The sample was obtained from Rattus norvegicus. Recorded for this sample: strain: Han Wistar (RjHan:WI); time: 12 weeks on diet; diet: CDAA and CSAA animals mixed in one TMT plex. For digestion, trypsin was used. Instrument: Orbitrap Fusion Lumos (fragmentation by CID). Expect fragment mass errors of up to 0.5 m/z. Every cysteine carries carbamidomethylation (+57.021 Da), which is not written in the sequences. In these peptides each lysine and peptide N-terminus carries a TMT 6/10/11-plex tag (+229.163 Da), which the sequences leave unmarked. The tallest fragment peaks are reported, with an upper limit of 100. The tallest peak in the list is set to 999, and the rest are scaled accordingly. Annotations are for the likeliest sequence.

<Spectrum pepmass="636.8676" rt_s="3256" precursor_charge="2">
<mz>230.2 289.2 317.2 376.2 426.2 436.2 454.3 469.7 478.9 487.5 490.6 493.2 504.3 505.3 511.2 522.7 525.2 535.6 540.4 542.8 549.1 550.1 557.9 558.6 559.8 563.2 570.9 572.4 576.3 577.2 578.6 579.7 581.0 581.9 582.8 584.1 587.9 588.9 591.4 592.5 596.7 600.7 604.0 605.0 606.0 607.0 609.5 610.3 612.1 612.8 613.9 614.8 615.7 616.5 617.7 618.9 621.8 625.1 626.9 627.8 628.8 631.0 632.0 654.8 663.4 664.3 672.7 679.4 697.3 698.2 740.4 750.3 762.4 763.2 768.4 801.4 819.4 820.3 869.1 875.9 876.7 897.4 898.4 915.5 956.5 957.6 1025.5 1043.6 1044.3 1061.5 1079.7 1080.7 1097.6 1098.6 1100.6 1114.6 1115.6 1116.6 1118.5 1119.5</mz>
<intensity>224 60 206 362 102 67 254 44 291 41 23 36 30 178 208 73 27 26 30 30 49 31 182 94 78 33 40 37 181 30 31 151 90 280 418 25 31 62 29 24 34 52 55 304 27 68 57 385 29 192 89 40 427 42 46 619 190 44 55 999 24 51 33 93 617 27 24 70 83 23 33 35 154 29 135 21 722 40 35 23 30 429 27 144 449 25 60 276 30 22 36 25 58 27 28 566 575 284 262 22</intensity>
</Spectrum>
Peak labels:
a_1	289.2
b_1	317.2
y_1	376.2
a_2	426.2
b_2-H2O	436.2
b_2	454.3
y_7++	478.9
b_3-H2O	493.2
y_2	505.3
b_3	511.2
y_3	576.3
y_3 M+1	577.2
b_4	610.3
p-H2O++	627.8
y_4	663.4
y_4 M+1	664.3
b_5-H2O	679.4
b_5	697.3
b_5 M+1	698.2
a_6	740.4
b_6-H2O	750.3
y_5	762.4
y_5 M+1	763.2
b_6	768.4
y_6-H2O	801.4
y_6	819.4
y_6 M+1	820.3
b_7	897.4
b_7 M+1	898.4
y_7	956.5
y_7 M+1	957.6
Likeliest peptide: SHGVSAEK
Certainty: 0.99
Theoretical neutral mass: 1271.7239 Da
Precursor error: -2.6 ppm
Backbone bonds with an ion: 7 of 7
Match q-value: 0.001
Protein match: Saccharopine dehydrogenase-like oxidoreductase (Sccpdh, Q6AY30)
Location: 346-353
Species: Rattus norvegicus
Observed mass: 1271.721 Da
Stretches of unproven order: none